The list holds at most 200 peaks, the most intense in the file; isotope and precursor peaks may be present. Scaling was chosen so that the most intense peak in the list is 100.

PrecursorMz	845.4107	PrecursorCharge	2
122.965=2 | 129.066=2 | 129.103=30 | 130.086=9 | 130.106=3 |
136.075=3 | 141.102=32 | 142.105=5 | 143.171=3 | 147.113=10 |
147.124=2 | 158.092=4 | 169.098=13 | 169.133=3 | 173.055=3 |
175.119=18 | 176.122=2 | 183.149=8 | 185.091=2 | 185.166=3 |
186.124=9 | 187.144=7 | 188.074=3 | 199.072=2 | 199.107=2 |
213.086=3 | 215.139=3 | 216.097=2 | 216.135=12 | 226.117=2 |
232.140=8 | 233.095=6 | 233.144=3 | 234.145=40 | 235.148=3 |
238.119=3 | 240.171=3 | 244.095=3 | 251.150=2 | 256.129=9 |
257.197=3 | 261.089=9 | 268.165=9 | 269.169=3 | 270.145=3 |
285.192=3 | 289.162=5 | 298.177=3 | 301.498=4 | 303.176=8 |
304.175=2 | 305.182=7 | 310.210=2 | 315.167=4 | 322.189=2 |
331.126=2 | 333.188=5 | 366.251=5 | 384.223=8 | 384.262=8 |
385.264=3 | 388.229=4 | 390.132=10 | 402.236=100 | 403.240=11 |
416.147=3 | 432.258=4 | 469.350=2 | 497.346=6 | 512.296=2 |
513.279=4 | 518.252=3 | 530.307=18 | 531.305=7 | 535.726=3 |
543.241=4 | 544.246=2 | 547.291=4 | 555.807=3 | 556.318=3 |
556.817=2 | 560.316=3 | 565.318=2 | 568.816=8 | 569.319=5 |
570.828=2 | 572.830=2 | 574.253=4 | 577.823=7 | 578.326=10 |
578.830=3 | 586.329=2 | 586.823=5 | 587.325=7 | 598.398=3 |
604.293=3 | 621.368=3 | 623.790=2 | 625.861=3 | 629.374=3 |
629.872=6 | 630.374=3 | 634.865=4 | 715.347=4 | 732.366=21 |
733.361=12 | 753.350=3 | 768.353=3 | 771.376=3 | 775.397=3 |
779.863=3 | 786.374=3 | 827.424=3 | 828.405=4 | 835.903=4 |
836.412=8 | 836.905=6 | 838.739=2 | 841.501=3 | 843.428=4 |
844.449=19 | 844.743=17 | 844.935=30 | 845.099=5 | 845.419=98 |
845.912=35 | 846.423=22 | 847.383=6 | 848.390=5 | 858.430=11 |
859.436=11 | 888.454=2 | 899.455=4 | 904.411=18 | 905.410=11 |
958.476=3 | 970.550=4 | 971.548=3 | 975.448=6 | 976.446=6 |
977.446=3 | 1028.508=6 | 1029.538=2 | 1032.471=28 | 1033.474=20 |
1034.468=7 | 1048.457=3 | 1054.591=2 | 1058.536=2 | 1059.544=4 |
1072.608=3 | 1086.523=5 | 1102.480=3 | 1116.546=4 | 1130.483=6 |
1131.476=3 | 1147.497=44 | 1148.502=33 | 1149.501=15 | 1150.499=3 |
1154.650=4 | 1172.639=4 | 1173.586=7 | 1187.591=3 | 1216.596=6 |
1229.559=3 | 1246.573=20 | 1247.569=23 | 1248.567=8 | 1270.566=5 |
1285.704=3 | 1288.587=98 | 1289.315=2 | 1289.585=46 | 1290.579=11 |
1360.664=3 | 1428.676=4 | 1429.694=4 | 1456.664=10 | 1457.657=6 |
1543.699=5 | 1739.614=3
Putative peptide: MEELALRNESDPASK
Reliability: 0.99
Monoisotopic mass: 1688.8039 Da | Error: +1.7 ppm | Share of listed intensity explained: 33% | Bonds covered: 10 of 14 | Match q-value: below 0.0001 | Measured neutral mass: 1688.807 Da | Order not shown by the fragments: M1-E2, L6-R7, N8-E9, S10-D11
Identified fragments: 129.103 -> y1-H2O | 130.086 -> y1-NH3 | 130.106 -> y1-H2O isotope | 147.113 -> y1 | 216.135 -> y2-H2O | 233.095 -> a2 | 234.145 -> y2 | 235.148 -> y2 isotope | 238.119 -> int(PAS-H2O) | 256.129 -> int(PAS) | 261.089 -> b2 | 305.182 -> y3 | 331.126 -> int(NES) | 384.223 -> y4-H2O | 390.132 -> b3 | 402.236 -> y4 | 403.240 -> y4 isotope | 513.279 -> int(LRNE) | 574.253 -> b5 | 604.293 -> y6 | 771.376 -> y14-NH3^2+ | 836.412 -> precursor-H2O^2+ | 843.428 -> b7 | 847.383 -> y8 | 848.390 -> y8 isotope | 1086.523 -> b9 | 1116.546 -> y10 | 1187.591 -> y11 | 1270.566 -> b11-H2O | 1288.587 -> b11 | 1289.585 -> b11 isotope | 1290.579 -> b11 2nd isotope | 1428.676 -> a13 | 1456.664 -> b13 | 1457.657 -> b13 isotope | 1543.699 -> b14

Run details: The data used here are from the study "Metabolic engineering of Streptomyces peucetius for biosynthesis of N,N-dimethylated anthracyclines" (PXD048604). Sample origin: Streptomyces peucetius subsp. caesius. Digestion was done with trypsin. Peptides were fragmented with HCD and the spectra were recorded on Q Exactive HF.